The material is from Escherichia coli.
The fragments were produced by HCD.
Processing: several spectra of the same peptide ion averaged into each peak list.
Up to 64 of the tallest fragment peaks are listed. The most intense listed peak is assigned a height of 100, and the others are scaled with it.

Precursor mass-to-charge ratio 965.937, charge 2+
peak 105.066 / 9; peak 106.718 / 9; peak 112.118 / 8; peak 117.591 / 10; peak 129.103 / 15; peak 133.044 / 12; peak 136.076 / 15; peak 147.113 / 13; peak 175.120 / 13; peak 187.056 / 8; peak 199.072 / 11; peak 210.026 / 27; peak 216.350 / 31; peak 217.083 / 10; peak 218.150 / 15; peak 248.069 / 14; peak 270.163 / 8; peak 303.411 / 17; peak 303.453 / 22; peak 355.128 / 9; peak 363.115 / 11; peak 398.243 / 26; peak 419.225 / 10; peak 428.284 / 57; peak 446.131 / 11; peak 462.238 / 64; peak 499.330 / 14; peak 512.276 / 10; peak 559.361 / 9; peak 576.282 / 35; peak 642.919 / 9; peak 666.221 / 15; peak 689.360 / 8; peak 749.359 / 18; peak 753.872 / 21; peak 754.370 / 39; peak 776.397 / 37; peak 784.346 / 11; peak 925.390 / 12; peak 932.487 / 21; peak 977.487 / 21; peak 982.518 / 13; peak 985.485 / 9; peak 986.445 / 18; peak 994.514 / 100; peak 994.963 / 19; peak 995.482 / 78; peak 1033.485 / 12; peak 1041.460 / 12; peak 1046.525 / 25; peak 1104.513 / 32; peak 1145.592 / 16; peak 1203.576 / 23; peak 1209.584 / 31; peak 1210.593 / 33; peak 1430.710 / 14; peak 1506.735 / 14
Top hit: DTSC(ox)WIYNGVSINPM(ox)AK
Certainty: secure
Mods: oxidation on C4 and oxidation on M15; Calculated mass: 1929.8601 Da; Matched intensity: 33%; Cleavages seen: 10 of 16; Order not shown by the fragments: D1-T2, S3-I6, G9-V10, P14-M15
Marked peaks: 147.113 [y1+ +K] | 218.150 [y2+ +A] | 462.238 [y4+ +PM(ox)] | 576.282 [y5+ +N] | 689.360 [y6+ +I] | 776.397 [y7+ +S] | 932.487 [y9+ +GV] | 1046.525 [y10+ +N] | 1209.584 [y11+ +Y] | 217.083 [b2+ +DT] | 129.103 [y1-H2O+] | 398.243 [y4-CH4SO+] | 512.276 [y5-CH4SO+] | 1145.592 [y11-CH4SO+] | 199.072 [b2-H2O+] | 136.076 [immonium Y] | 1210.593 [y11+ iso1]